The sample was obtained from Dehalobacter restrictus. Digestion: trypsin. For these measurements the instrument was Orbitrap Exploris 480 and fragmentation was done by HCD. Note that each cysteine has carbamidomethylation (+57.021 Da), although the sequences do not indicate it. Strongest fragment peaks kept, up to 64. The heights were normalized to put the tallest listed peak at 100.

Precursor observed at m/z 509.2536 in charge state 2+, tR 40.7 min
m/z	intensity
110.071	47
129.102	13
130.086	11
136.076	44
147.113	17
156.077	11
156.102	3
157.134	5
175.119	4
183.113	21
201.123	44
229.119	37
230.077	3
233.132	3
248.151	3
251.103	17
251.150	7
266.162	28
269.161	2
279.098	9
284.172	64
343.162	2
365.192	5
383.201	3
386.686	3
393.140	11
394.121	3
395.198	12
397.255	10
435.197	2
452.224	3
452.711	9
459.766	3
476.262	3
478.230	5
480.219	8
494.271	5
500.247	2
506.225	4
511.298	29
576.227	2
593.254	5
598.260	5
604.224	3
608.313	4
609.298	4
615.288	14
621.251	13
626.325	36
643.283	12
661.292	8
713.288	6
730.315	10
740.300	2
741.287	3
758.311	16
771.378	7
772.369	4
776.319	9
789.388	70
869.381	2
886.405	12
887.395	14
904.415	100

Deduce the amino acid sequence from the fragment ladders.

The neutral mass calculated from the precursor m/z 509.2536 and charge 2+ is 1016.493 Da.

y series from the C-terminal end, starting value H2O + H+ (19.018):
y1 147.113: +128.095 = K
y2 284.172: +137.059 = H
y3 397.255: +113.083 = L/I
y4 511.298: +114.043 = N
y5 626.325: +115.027 = D
y6 789.388: +163.063 = Y
y7 904.415: +115.027 = D
Going from the last y ion to the whole peptide (MH+): 113.08 = L/I

Stepping through the b ions from the N-terminus, beginning from a proton (1.007):
b2 229.119: +228.112 = a gap (could be D + L/I, or E + V, or M + P, in either order)
b ion 621.251: +392.132 = a gap (residues unknown)
From the final b ion to the full peptide (MH+, water subtracted): 378.24 = a gap (residues unknown)

The matched sequence, IDYDNLHK, has a theoretical mass of 1016.493 Da. The ladders do not distinguish L from I.

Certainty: 0.99
Identified fragments:
mz,ion
904.42,y(7)
789.39,y(6)
284.17,y(2)
110.07,immonium H
201.12,a(2)
136.08,immonium Y
229.12,b(2)
626.33,y(5)
511.30,y(4)
266.16,y(2)-H2O
251.10,internal DY-CO
147.11,y(1)
887.40,y(7)-NH3
621.25,b(5)
129.10,y(1)-H2O
395.20,y(6)^2
886.41,y(7)-H2O
393.14,internal YDN
130.09,y(1)-NH3
397.26,y(3)
279.10,internal DY
452.71,y(7)^2
480.22,internal DNLH
251.15,internal LH
771.38,y(6)-H2O
593.25,a(5)
365.19,internal NLH
494.27,y(4)-NH3
609.30,y(5)-NH3
506.23,internal YDNL
608.31,y(5)-H2O
772.37,y(6)-NH3
386.69,y(6)-NH3^2
394.12,internal DYD
604.22,b(5)-NH3
230.08,internal DN
343.16,internal DNL
500.25,parent-H2O^2